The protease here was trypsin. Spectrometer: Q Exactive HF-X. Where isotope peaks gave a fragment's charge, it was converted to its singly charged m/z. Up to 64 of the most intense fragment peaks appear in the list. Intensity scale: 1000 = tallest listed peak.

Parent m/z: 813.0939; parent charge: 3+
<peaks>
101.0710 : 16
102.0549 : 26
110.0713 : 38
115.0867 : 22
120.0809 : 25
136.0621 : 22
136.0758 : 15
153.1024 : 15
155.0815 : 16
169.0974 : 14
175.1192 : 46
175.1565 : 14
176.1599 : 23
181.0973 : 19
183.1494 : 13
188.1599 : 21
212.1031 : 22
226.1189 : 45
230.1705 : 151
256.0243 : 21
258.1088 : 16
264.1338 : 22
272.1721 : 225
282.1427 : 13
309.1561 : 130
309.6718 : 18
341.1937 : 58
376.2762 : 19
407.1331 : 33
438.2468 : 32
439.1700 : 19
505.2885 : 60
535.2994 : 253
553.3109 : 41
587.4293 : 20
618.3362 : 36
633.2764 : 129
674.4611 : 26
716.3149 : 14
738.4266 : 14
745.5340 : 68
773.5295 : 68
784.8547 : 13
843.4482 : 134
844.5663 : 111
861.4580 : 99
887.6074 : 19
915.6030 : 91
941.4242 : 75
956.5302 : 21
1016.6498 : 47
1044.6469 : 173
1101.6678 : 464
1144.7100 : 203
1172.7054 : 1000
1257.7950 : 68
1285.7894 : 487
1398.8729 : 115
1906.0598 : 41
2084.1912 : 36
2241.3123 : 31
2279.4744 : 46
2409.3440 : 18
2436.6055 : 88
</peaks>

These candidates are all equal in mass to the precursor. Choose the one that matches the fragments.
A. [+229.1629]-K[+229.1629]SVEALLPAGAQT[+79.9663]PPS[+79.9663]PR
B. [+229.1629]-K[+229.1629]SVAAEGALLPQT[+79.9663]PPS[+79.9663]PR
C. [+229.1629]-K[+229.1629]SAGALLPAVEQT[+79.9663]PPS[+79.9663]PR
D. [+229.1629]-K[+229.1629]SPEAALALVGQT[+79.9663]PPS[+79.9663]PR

B, [+229.1629]-K[+229.1629]SVAAEGALLPQT[+79.9663]PPS[+79.9663]PR. Count the b and y ions that match: 7 for A, 14 for B, 6 for C and 6 for D.

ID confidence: 0.99
Peaks accounted for:
| m/z | ion |
|---|---|
| 101.0710 | imm(Q) |
| 102.0549 | imm(E) |
| 175.1192 | y(1) |
| 226.1189 | internal PQ |
| 230.1705 | cleaved tag |
| 258.1088 | internal AEG |
| 272.1721 | y(2) |
| 341.1937 | y(3)-H3PO4 |
| 407.1331 | internal PQT[+79.9663] |
| 438.2468 | y(4)-H3PO4 |
| 439.1700 | y(3) |
| 535.2994 | y(5)-H3PO4 |
| 587.4293 | b(1) |
| 633.2764 | y(5) |
| 674.4611 | b(2) |
| 716.3149 | y(6)-H3PO4 |
| 745.5340 | a(3) |
| 773.5295 | b(3) |
| 844.5663 | b(4) |
| 887.6074 | a(5) |
| 915.6030 | b(5) |
| 941.4242 | y(8)-H3PO4 |
| 1016.6498 | a(6) |
| 1044.6469 | b(6) |
| 1101.6678 | b(7) |
| 1144.7100 | a(8) |
| 1172.7054 | b(8) |
| 1257.7950 | a(9) |
| 1285.7894 | b(9) |
| 1398.8729 | b(10) |